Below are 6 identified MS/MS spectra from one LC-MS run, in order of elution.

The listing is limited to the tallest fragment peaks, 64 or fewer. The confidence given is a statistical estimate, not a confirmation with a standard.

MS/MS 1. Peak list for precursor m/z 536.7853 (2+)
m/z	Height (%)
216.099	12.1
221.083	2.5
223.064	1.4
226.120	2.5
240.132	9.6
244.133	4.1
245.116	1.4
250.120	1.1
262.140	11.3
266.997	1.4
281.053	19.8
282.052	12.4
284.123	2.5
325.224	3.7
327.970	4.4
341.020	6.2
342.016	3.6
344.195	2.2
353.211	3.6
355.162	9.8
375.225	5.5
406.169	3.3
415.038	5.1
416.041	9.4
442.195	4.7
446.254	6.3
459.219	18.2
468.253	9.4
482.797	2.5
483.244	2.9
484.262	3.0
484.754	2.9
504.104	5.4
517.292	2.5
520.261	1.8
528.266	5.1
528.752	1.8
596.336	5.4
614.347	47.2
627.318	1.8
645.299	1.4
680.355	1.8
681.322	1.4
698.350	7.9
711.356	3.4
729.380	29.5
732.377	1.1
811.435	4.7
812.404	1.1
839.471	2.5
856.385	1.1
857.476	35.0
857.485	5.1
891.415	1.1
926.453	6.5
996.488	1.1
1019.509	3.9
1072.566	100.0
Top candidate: SQKDPAAIDK [0.99]
Share of listed intensity explained: 72%; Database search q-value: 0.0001
Fragment matches:
ion	m/z
y2	262.140
y3	375.225
y4	446.254
y5	517.292
y6	614.347
y7	729.380
y8	857.476
b2	216.099
b3	344.195
b4	459.219
b6	627.318
b7	698.350
b8	811.435
b9	926.453
y2-H2O	244.133
y2-NH3	245.116
y6-H2O	596.336
y7-H2O	711.356
y8-H2O	839.471
y9-H2O++	484.262
y9-NH3++	484.754
b4-NH3	442.195
b7-NH3	681.322
p-NH3++	528.266
p	1072.566
internal-DPA	284.123
internal-DPAA	355.162

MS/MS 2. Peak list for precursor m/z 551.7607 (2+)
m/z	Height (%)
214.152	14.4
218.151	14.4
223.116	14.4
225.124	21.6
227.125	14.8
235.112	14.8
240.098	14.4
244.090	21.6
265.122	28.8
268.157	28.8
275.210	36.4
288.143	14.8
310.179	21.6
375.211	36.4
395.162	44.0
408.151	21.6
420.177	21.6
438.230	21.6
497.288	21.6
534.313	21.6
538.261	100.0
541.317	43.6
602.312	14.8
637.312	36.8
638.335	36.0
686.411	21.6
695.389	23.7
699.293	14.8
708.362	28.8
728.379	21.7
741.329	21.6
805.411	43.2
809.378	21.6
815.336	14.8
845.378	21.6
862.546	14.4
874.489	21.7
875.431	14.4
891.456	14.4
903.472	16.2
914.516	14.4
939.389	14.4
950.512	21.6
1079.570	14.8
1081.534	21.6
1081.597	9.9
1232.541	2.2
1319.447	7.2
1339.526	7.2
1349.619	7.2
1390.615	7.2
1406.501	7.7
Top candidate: (pyro)-QGEPAVYAER [0.85]
Share of listed intensity explained: 19%; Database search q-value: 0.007
Fragment matches:
ion	m/z
y4	538.261
y6	708.362
y7	805.411
b4	395.162

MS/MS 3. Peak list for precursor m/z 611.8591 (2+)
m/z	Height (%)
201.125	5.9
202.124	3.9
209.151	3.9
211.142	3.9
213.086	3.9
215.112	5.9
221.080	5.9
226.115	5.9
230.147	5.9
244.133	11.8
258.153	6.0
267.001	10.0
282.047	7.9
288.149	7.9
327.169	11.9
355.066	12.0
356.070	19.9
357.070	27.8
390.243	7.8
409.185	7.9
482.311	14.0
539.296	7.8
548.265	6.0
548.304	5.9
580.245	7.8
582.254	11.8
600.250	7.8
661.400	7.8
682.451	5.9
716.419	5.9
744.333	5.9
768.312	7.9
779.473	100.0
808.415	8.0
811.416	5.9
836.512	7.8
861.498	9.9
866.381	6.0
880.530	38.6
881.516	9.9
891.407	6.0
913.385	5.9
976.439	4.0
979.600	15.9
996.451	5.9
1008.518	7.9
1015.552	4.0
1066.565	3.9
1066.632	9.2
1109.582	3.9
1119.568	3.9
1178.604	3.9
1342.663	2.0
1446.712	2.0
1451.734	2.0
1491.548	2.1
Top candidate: GVSVTPLSPPIR [0.90]
Share of listed intensity explained: 18%; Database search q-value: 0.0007
Fragment matches:
ion	m/z
y4	482.311
y7++	390.243
y8	880.530
y9	979.600
y10	1066.632
b3	244.133

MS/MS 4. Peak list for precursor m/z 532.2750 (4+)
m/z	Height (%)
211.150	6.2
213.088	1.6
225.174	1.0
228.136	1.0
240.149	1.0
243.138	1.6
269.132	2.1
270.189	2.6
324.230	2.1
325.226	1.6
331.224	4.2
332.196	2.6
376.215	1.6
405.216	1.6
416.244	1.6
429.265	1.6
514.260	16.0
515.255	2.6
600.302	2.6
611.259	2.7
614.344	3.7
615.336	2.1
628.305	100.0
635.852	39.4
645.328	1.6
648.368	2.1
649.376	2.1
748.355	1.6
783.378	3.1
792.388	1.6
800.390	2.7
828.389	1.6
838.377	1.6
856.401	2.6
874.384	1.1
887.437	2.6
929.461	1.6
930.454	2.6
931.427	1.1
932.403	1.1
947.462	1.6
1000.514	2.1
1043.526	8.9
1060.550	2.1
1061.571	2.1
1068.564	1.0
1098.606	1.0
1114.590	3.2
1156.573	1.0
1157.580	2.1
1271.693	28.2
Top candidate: RLEDNPMPILFGEGPERR [0.99]
Share of listed intensity explained: 68%; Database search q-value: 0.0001; Protein: Peptidase M20 dimerisation domain-containing protein (LOC118939547, A0A8K9UPL6); Protein's organism: Oncorhynchus mykiss
Fragment matches:
ion	m/z
y2	331.224
y5	614.344
y7	800.390
y8	947.462
y9	1060.550
y11++	635.852
b2	270.189
b4	514.260
b5	628.305
b7	856.401
y7-NH3	783.378
y8-H2O	929.461
y8-NH3	930.454
y9-NH3	1043.526
b7-H2O	838.377
b13-NH3++	748.355
internal-PIL	324.230

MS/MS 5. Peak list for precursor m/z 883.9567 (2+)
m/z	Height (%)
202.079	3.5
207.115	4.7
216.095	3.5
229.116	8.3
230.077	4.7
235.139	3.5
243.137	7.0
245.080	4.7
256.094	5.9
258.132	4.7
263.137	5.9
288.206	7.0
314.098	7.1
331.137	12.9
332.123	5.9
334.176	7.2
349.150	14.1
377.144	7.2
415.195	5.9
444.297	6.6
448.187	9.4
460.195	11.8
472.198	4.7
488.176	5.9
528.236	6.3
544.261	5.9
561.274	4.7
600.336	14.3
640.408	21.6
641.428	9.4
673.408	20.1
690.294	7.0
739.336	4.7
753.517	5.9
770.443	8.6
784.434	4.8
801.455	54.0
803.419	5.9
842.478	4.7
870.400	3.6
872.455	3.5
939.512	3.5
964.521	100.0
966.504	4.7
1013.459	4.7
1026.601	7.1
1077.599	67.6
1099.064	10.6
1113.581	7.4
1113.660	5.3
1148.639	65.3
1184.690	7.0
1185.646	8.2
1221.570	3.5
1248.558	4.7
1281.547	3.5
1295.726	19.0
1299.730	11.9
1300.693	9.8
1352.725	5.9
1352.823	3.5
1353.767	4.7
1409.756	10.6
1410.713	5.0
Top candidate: LEDGGFALYQSNAILR [0.99]
Share of listed intensity explained: 52%; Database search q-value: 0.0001
Fragment matches:
ion	m/z
y2	288.206
y6	673.408
y7	801.455
y8	964.521
y9	1077.599
y10	1148.639
y11	1295.726
y12	1352.725
y13	1409.756
b2	243.137
b5	472.198
y7-NH3	784.434
internal-DGG	230.077
internal-DGGF	377.144

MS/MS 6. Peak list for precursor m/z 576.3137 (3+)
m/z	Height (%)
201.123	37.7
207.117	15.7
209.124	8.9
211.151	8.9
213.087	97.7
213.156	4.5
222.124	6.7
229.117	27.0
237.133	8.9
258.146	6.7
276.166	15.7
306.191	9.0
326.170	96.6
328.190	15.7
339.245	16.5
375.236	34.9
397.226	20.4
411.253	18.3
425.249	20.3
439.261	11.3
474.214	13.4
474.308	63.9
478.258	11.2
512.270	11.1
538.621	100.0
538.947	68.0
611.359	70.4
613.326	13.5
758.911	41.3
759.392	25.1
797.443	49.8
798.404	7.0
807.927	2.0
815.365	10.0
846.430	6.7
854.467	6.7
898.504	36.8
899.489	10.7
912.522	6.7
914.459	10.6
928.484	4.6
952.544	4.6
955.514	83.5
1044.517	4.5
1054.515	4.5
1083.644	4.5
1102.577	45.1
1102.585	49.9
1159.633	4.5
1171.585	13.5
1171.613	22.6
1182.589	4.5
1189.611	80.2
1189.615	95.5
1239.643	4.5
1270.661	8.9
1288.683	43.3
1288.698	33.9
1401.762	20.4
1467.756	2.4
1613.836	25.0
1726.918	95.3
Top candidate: LPDIVSFGTWHVVTR [0.99]
Share of listed intensity explained: 62%; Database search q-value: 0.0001
Fragment matches:
ion	m/z
y2	276.166
y3	375.236
y4	474.308
y5	611.359
y5++	306.191
y6	797.443
y7	898.504
y8	955.514
y8++	478.258
y9	1102.577
y10	1189.611
y11	1288.683
y12	1401.762
y13++	758.911
y14	1613.836
y14+++	538.621
b3	326.170
b4	439.261
y10-H2O	1171.613
y11-H2O	1270.661
y14-H2O++	798.404
internal-VT	201.123
internal-PD	213.087
internal-DI	229.117
internal-HV	237.133
internal-PDIVS	512.270

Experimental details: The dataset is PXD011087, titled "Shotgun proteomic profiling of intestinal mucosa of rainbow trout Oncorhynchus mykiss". The specimen is from Oncorhynchus mykiss. Conditions of this sample: material: posterior intestinal mucosa; treatment: mock exposure (sterile tryptic soya broth); time: 3 days post exposure; extract: FASP tryptic digest. Proteins were cut into peptides with trypsin. Source instrument: TripleTOF 5600.